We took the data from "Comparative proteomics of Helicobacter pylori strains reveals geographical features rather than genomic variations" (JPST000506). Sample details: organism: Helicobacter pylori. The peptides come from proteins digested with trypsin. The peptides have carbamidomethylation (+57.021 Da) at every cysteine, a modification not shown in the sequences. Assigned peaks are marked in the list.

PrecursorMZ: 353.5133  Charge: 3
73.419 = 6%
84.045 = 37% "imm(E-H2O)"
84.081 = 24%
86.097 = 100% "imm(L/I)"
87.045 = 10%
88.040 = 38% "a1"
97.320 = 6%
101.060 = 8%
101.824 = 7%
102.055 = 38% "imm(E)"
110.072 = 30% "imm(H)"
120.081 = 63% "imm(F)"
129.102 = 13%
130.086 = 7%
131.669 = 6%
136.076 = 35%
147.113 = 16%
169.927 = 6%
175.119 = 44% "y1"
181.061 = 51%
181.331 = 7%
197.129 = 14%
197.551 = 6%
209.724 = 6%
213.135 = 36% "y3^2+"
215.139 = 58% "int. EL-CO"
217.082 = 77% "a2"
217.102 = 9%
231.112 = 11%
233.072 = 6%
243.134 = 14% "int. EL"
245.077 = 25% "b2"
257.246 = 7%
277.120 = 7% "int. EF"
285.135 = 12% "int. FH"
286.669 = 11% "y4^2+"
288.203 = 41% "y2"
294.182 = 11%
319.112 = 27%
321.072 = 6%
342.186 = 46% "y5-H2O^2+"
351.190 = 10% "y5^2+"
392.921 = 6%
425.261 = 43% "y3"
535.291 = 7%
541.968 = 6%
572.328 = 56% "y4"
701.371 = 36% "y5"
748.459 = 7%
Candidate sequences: {"DELEFHLR": "99%"}
Monoisotopic mass: 1057.5193 Da
Error: -1.1 ppm
Share of listed intensity explained: 71%
Cleavages seen: 6 of 7
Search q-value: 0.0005
Measured neutral mass: 1057.518 Da